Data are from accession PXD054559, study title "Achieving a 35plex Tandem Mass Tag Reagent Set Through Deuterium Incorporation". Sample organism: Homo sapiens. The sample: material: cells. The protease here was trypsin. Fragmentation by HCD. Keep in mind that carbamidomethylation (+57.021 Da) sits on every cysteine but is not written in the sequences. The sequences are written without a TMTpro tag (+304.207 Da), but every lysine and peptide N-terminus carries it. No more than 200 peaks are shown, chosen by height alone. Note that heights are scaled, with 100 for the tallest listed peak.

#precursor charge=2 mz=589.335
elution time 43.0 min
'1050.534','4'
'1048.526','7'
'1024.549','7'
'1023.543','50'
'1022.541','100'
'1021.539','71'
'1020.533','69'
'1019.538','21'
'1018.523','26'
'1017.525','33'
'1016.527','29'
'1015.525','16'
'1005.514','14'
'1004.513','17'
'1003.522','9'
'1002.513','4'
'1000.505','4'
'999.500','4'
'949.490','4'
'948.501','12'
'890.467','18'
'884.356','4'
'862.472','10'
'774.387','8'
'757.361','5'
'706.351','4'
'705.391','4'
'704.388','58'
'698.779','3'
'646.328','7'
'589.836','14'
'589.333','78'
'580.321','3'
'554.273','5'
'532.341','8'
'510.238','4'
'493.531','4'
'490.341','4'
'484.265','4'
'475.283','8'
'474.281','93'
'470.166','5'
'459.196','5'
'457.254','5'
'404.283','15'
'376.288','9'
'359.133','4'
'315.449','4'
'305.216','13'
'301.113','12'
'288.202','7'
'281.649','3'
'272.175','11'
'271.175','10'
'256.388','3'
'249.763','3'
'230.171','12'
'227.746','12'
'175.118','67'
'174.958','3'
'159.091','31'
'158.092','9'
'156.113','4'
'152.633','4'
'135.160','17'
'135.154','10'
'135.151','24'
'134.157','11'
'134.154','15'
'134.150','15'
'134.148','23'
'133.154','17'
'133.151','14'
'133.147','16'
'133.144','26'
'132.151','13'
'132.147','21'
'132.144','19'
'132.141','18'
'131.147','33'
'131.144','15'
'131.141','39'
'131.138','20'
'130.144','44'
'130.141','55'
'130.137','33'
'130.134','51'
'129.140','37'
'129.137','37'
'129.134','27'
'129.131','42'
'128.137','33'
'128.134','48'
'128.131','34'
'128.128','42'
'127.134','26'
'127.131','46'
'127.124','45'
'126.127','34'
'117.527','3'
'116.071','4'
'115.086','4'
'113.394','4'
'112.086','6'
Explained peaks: 112.086 is immonium R-NH3 | 126.127 is tag reporter | 127.124 is tag reporter | 127.131 is tag reporter | 127.134 is tag reporter | 128.128 is tag reporter | 128.131 is tag reporter | 128.134 is tag reporter | 128.137 is tag reporter | 129.131 is tag reporter | 129.134 is tag reporter | 129.137 is tag reporter | 129.140 is tag reporter | 130.134 is tag reporter | 130.137 is tag reporter | 130.141 is tag reporter | 130.144 is tag reporter | 131.138 is tag reporter | 131.141 is tag reporter | 131.144 is tag reporter | 131.147 is tag reporter | 132.141 is tag reporter | 132.144 is tag reporter | 132.147 is tag reporter | 132.151 is tag reporter | 133.144 is tag reporter | 133.147 is tag reporter | 133.151 is tag reporter | 133.154 is tag reporter | 134.148 is tag reporter | 134.150 is tag reporter | 134.154 is tag reporter | 134.157 is tag reporter | 135.151 is tag reporter | 135.154 is tag reporter | 135.160 is tag reporter | 158.092 is y1-NH3 | 159.091 is immonium W | 175.118 is y1 | 271.175 is y2-NH3 | 288.202 is y2 | 301.113 is internal-QGD | 305.216 is whole tag | 359.133 is internal-GDW | 376.288 is a1 | 404.283 is b1 | 457.254 is y3-NH3 | 474.281 is y3 | 475.283 is y3 isotope | 532.341 is b2 | 589.333 is precursor^2+ | 589.836 is precursor^2+ isotope | 646.328 is y5 | 704.388 is b4 | 705.391 is b4 isotope | 757.361 is y6-NH3 | 774.387 is y6 | 862.472 is a5 | 890.467 is b5
Possible peptides:
1. VQGDWIR, probability 98%
Explained intensity: 71%
Backbone bonds with an ion: 5 of 6
Protein match: Inositol polyphosphate 5-phosphatase OCRL (OCRL, Q01968)
Organism: Homo sapiens